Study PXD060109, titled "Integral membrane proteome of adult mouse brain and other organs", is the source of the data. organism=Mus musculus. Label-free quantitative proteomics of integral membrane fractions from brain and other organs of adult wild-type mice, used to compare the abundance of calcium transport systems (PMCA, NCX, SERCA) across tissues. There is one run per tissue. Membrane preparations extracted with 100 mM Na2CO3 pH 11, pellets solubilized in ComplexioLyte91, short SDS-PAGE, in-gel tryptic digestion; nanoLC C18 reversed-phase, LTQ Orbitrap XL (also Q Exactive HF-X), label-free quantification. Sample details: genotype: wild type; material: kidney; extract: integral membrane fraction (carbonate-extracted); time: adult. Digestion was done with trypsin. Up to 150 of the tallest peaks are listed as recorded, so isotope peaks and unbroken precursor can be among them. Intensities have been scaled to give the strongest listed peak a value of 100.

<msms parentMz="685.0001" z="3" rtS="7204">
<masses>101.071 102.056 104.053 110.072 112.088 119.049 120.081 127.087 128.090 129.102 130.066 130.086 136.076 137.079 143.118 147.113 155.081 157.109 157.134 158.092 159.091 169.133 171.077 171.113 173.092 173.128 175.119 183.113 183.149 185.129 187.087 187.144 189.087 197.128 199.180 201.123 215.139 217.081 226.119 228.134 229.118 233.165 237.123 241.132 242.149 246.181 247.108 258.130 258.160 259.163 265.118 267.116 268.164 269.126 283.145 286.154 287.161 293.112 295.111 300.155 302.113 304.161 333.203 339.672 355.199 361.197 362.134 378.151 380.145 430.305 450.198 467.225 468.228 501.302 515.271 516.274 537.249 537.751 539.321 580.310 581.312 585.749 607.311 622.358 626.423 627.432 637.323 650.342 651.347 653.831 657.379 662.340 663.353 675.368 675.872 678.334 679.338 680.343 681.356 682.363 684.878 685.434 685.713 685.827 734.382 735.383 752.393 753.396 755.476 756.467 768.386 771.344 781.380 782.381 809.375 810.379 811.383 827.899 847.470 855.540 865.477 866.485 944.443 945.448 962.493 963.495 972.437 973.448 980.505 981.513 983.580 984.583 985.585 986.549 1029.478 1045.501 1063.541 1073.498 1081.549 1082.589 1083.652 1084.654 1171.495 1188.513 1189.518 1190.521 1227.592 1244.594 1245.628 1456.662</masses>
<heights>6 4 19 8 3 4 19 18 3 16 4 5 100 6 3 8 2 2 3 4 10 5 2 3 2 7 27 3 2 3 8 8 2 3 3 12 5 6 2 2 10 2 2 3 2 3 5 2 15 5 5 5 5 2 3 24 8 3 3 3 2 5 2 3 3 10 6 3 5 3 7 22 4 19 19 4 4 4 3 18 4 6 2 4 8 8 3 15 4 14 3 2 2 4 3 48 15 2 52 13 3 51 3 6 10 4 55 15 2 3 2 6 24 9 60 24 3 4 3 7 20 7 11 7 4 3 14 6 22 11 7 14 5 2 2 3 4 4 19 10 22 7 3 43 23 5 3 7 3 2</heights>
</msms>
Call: RGFPGYMYTDLATIYER
Est. probability: 0.99
PTMs: none; Elemental formula: C94H137N23O27S; Bond coverage: 13 of 16; Measured neutral mass: 2051.978 Da; Residues the ladder does not order: R1-F3, P4-G5
Assignments:
| m/z | ion |
|---|---|
| 175.119 | y1+ |
| 304.161 | y2+ |
| 467.225 | y3+ |
| 580.310 | y4+ |
| 681.356 | y5+ |
| 752.393 | y6+ |
| 865.477 | y7+ |
| 980.505 | y8+ |
| 1081.549 | y9+ |
| 361.197 | b3+ |
| 515.271 | b5+ |
| 678.334 | b6+ |
| 339.672 | b6++ |
| 809.375 | b7+ |
| 972.437 | b8+ |
| 537.249 | b9++ |
| 1188.513 | b10+ |
| 157.109 | y1-H2O+ |
| 158.092 | y1-NH3+ |
| 286.154 | y2-H2O+ |
| 450.198 | y3-NH3+ |
| 734.382 | y6-H2O+ |
| 847.470 | y7-H2O+ |
| 962.493 | y8-H2O+ |
| 1063.541 | y9-H2O+ |
| 1227.592 | y10-NH3+ |
| 1171.495 | b10-NH3+ |
| 1456.662 | b13-NH3+ |
| 333.203 | a3+ |
| 650.342 | a6+ |
| 781.380 | a7+ |
| 944.443 | a8+ |
| 127.087 | int. PG-CO |
| 155.081 | int. PG |
| 157.134 | int. LA-CO |
| 173.092 | int. AT |
| 185.129 | int. LA |
| 187.144 | int. TI-CO |
| 189.087 | int. TD-CO |
| 197.128 | int. TI-H2O |
| 201.123 | int. DL-CO |
| 215.139 | int. TI |
| 217.081 | int. TD |
| 229.118 | int. DL |
| 237.123 | int. YT-CO |
| 247.108 | int. YT-H2O |
| 265.118 | int. YT |
| 267.116 | int. YM-CO |
| 293.112 | int. YE |
| 295.111 | int. YM |
| 300.155 | int. DLA |
| 362.134 | int. YTD-H2O |
| 380.145 | int. YTD |
| 102.056 | immonium E |
| 104.053 | immonium M |
| 112.088 | immonium R-NH3 |
| 120.081 | immonium F |
| 136.076 | immonium Y |
| 128.090 | int. PG-CO isotope |
| 137.079 | immonium Y isotope |
| 468.228 | y3+ isotope |
| 516.274 | b5+ isotope |
| 537.751 | b9++ isotope |
| 581.312 | y4+ isotope |
| 651.347 | a6+ isotope |
| 679.338 | b6+ isotope |
| 680.343 | b6+ 2nd isotope |
| 682.363 | y5+ isotope |
| 735.383 | y6-H2O+ isotope |
| 753.396 | y6+ isotope |
| 782.381 | a7+ isotope |
| 810.379 | b7+ isotope |
| 811.383 | b7+ 2nd isotope |
| 866.485 | y7+ isotope |
| 945.448 | a8+ isotope |
| 963.495 | y8-H2O+ isotope |
| 973.448 | b8+ isotope |
| 981.513 | y8+ isotope |
| 1189.518 | b10+ isotope |
| 1190.521 | b10+ 2nd isotope |